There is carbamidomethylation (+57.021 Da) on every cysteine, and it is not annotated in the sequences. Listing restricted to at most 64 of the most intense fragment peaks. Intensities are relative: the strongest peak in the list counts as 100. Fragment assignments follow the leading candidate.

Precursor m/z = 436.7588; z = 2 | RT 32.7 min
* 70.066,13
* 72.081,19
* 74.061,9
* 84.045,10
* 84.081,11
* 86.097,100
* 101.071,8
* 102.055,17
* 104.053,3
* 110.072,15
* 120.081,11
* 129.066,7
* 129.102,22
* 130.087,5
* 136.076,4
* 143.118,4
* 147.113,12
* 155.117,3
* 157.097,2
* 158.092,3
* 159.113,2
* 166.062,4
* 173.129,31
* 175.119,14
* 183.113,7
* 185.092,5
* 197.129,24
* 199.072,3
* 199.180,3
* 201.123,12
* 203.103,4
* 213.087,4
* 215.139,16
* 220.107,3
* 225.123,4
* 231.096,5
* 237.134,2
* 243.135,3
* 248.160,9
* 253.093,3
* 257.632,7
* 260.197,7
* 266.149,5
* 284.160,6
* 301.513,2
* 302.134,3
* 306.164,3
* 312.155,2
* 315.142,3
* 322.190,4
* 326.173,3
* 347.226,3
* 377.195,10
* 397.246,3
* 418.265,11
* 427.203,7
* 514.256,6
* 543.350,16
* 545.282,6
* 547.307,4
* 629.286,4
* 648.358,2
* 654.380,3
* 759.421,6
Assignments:
imm(P): 70.07
imm(V): 72.08
imm(E-H2O): 84.05
imm(K-NH3): 84.08
imm(L/I): 86.10
imm(E): 102.06
y1-H2O: 129.10
y1-NH3: 130.09
y1: 147.11
internal PS-CO: 157.10
a2: 173.13
b2-H2O: 183.11
internal PS: 185.09
b2: 201.12
y4-NH3++: 215.14
y2: 260.20
internal PSV-H2O: 266.15
internal PSV: 284.16
b3-H2O: 312.16
internal PSVL: 397.25
b5: 514.26
y5: 543.35
y6-H2O: 654.38
y7: 759.42
Call: LSEPSVLK, 99%
PTMs: none; Molecular formula: C39H69N9O13; Calculated monoisotopic mass: 871.5015 Da; Bonds covered: 6 of 7; Residues the ladder does not order: P4-S5

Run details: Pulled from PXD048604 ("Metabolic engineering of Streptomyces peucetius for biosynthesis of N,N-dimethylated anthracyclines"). The origin of the sample is Streptomyces peucetius subsp. caesius. Digestion was done with trypsin. The spectra come from Q Exactive HF, and fragmentation was by HCD.